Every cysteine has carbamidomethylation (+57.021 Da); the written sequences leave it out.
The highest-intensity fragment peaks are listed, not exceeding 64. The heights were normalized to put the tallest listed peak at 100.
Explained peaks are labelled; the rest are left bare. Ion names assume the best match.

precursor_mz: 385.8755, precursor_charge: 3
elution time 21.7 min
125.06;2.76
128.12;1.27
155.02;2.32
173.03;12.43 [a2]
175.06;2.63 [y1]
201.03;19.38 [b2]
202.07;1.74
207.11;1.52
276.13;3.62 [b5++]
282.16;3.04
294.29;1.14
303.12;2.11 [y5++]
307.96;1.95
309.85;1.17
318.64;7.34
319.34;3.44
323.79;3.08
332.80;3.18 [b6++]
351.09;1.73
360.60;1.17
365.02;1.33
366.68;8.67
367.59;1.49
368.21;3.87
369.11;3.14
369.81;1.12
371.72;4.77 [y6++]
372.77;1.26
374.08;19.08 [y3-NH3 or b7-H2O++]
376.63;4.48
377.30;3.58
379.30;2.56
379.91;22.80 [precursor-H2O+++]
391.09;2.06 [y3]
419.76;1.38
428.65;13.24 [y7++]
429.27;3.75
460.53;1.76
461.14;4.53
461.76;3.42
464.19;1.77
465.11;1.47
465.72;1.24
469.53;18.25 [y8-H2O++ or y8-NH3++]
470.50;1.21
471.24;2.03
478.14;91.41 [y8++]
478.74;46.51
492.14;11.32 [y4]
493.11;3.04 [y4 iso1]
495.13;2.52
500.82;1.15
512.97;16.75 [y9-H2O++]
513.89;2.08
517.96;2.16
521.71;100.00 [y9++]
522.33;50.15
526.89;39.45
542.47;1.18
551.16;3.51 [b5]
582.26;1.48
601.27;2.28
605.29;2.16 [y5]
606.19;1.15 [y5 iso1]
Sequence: LSVNHLTSER
Reliability: near certain, 99%
Other candidates: nothing close
Mods: none
Molecular formula: C48H82N16O17
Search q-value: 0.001
Observed mass: 1154.605 Da

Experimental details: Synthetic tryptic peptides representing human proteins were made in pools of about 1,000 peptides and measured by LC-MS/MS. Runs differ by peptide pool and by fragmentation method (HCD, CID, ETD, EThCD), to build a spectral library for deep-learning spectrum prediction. Conditions of this sample: run type: standard; material: synthetic tryptic peptide pool. Instrument: Orbitrap Fusion ETD (fragmentation by CID). Expect fragment mass errors of up to 0.5 m/z. The sample consists of synthetic peptides.